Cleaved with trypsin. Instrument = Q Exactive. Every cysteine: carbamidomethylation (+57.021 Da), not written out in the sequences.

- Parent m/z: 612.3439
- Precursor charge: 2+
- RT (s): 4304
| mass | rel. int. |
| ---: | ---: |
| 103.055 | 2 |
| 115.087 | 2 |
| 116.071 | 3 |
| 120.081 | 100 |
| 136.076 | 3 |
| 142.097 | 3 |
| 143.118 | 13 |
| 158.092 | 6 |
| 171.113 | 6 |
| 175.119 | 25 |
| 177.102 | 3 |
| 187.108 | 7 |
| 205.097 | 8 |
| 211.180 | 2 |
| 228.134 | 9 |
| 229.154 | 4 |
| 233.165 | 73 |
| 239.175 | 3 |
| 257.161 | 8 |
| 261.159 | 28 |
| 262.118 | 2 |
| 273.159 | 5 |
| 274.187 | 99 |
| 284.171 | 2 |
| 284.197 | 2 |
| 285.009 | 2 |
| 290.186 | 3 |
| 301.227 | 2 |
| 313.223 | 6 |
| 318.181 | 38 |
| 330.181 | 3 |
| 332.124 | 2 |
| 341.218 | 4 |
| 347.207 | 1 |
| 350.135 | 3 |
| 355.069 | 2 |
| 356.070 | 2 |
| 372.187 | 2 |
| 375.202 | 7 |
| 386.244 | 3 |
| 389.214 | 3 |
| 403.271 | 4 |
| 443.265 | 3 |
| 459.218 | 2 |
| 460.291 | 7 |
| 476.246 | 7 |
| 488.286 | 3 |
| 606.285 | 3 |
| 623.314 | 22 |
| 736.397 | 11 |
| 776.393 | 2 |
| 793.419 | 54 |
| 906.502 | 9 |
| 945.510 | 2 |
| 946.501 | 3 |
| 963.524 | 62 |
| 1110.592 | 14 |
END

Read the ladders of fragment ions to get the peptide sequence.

Neutral precursor mass: 1222.673 Da, from m/z 612.3439 at charge 2+.

The y-ion series, read from the C-terminus, with a start of 19.018 (water plus a proton):
y1 175.119: +156.101 = R
y2 274.187: +99.068 = V
y3 389.214: +115.027 = D
y4 476.246: +87.032 = S
y5 623.314: +147.068 = F
y6 736.397: +113.083 = L/I
y7 793.419: +57.022 = G
y8 906.502: +113.083 = L/I
y9 963.524: +57.022 = G
y10 1110.592: +147.068 = F
From the final y ion to the full peptide (MH+): 113.09 = L/I

b-ion ladder, read starting at the N-terminus, from a single proton (1.007):
b2 261.159: +260.152 = a gap, perhaps F + L/I
b3 318.181: +57.022 = G
b5 488.286: +170.105 = a gap, perhaps A + V, or G + L/I

With a calculated mass of 1222.671 Da, IFGLGLFSDVR is the matched peptide. Telling L from I takes more than these masses.

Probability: 99%
Peak annotations: y1 = 175.119 | y2 = 274.187 | y3 = 389.214 | y4 = 476.246 | y5 = 623.314 | y6 = 736.397 | y7 = 793.419 | y8 = 906.502 | y9 = 963.524 | y10 = 1110.592 | b2 = 261.159 | b3 = 318.181 | b5 = 488.286 | y1-17 = 158.092 | y2-17 = 257.161 | y3-17 = 372.187 | y4-17 = 459.218 | y5-17 = 606.285 | y7-17 = 776.393 | y9-18 = 945.510 | y9-17 = 946.501 | a2 = 233.165 | a3 = 290.186 | a5 = 460.291 | internal-GL-28 = 143.118 | internal-GL = 171.113 | internal-FG-28 = 177.102 | internal-FG = 205.097 | internal-GLG = 228.134 | internal-LGL = 284.197 | internal-FSD-18 = 332.124 | internal-GLGL = 341.218 | internal-FSD = 350.135 | internal-FGLG = 375.202 | imm(F) = 120.081